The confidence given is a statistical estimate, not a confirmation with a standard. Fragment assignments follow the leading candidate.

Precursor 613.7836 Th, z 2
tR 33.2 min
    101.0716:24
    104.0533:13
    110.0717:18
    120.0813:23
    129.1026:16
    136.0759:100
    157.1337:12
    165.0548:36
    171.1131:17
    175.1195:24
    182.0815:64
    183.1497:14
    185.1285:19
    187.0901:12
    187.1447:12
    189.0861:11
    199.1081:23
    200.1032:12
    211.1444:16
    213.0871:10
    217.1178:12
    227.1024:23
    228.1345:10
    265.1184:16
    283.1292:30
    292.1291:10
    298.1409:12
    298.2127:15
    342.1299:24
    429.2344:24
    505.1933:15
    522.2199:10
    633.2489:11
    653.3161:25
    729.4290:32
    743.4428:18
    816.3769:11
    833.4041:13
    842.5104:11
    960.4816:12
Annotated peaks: 182.0815 (y1 +Y), 283.1292 (y2 +T), 211.1444 (b2 +LP), 653.3161 (b6), 816.3769 (b7 +Y), 265.1184 (y2-H2O), 183.1497 (a2), 342.1299 (int. PDE), 505.1933 (int. PDEY), 522.2199 (int. EYQT), 633.2489 (int. PDEYQ), 101.0716 (immonium Q), 136.0759 (immonium Y)
First choice: LPTPDEYQTY (near certain)
Mods: none | Molecular formula: C56H79N11O20 | Monoisotopic mass: 1225.5503 Da | Error: +1.9 ppm | Backbone bonds with an ion: 5 of 9 | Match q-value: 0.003 | Observed mass: 1225.553 Da | Specificity: one end was not made by the enzyme | Residues the ladder does not order: L1-P2, T3-E6

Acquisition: The digesting enzyme was trypsin. MS used: Q Exactive.